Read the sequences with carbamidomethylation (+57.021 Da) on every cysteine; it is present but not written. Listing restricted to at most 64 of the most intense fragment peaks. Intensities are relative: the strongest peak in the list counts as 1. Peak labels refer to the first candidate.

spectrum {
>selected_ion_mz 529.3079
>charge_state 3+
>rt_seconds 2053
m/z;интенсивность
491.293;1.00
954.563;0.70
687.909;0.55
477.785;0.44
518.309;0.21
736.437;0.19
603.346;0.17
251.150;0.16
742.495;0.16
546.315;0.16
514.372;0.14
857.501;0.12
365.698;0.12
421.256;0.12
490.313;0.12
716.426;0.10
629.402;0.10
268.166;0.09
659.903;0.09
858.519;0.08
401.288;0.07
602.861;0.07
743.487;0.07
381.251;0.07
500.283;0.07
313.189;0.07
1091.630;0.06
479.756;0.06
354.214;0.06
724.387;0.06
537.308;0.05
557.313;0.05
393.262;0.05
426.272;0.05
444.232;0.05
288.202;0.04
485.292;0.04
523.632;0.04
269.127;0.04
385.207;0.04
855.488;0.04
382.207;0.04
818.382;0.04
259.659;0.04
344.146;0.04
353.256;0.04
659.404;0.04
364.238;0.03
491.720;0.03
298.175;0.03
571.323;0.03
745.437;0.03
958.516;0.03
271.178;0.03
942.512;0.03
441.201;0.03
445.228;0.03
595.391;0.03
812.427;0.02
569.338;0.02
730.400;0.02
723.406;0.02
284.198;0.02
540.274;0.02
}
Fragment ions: 288.202 y2+, 401.288 y3+, 514.372 y4+, 629.402 y5+, 742.495 y6+, 857.501 y7+, 954.563 y8+, 477.785 y8++, 1091.630 y9+, 546.315 y9++, 602.861 y10++, 659.404 y11++, 687.909 y12++, 736.437 y13++, 491.293 y13+++, 269.127 b4+, 382.207 b5+, 271.178 y2-NH3+, 537.308 y9-H2O++, 354.214 a5+, 523.632 precursor-NH3+++, 251.150 int. LH, 268.166 int. PGL, 284.198 int. GLL, 344.146 int. DLD, 364.238 int. LLH, 381.251 int. PGLL, 421.256 int. GLLH, 441.201 int. PDLD, 518.309 int. PGLLH
Call: GGPGLLHPDLDLILR (99%)
Modifications: none; Elemental formula: C72H120N20O20; Precursor error: +1.9 ppm; Share of listed intensity explained: 73%; Source protein: Ribonuclease, Rne/Rng family (MXAN_5640, Q1D0P4); Organism: Myxococcus xanthus; Precursor neutral mass: 1584.902 Da

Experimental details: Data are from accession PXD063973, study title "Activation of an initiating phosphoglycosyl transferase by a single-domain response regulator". The sample analysed here came from Myxococcus xanthus DK 1622. Sample conditions: strain: DK1622 background; material: cells. The digesting enzyme was trypsin. Setup: Orbitrap Exploris 480, HCD.